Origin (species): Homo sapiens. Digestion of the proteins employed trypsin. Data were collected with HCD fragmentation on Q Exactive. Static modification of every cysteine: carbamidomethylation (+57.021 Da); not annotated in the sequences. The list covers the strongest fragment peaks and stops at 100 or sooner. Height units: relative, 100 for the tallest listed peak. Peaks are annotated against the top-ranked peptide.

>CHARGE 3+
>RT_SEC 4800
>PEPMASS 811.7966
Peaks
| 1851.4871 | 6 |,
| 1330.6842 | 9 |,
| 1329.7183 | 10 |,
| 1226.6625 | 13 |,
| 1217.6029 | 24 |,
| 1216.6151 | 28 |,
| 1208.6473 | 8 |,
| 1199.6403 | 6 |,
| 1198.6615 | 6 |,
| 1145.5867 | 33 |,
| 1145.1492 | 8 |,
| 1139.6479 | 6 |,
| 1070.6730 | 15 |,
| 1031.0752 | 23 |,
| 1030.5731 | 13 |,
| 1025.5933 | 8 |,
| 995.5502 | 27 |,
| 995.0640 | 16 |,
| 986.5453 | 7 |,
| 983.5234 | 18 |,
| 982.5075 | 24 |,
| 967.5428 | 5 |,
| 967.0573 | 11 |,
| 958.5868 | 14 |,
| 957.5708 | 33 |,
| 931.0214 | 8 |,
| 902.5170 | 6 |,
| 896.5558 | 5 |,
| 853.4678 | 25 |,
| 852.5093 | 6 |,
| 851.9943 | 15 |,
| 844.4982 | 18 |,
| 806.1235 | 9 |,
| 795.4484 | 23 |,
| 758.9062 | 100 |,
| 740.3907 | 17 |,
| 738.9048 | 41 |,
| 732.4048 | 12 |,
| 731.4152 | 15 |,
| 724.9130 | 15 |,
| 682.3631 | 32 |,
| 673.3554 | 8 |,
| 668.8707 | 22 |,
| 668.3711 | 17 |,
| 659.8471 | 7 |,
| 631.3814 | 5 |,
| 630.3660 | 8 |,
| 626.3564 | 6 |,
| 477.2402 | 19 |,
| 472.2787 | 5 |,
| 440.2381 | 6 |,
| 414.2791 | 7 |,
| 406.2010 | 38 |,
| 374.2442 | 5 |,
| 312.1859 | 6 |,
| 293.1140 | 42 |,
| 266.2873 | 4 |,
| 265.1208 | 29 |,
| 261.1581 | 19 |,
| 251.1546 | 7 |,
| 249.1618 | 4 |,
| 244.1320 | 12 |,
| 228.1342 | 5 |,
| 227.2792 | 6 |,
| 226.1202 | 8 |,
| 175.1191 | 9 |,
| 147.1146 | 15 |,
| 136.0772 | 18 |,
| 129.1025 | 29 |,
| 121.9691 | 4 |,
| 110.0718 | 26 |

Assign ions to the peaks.
147.1146	y1
261.1581	y2
374.2442	y3
630.3660	y7
731.4152	y8
844.4982	y9
957.5708	y10
1070.6730	y11
896.5558	b8
1025.5933	b9
1139.6479	b10
1226.6625	b11
682.3631	b12^2
738.9048	b13^2
795.4484	b14^2
851.9943	b15^2
902.5170	b16^2
931.0214	b17^2
995.0640	b19^2
1030.5731	b20^2
129.1025	y1-18
244.1320	y2-17
1208.6473	b11-18
673.3554	b12-18^2
986.5453	b19-17^2
1198.6615	a11
806.1235	prec-17^3
110.0718	imm(H)
1031.0752	b20^2 M+1

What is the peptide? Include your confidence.
LGQRTIQVENSHLILTGAGALNK
Chance of being right: 0.99

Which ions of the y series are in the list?
y1, y2, y3, y7, y8, y9, y10 and y11.

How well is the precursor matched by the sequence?
We calculate m/z 811.7906, so the error is +7.4 ppm.

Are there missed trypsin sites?
1 skipped, after R4.

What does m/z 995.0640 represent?
Identity of m/z 995.0640: b19^2 - the first 19 residues (LGQRTIQVENSHLILTGAG), charge 2+.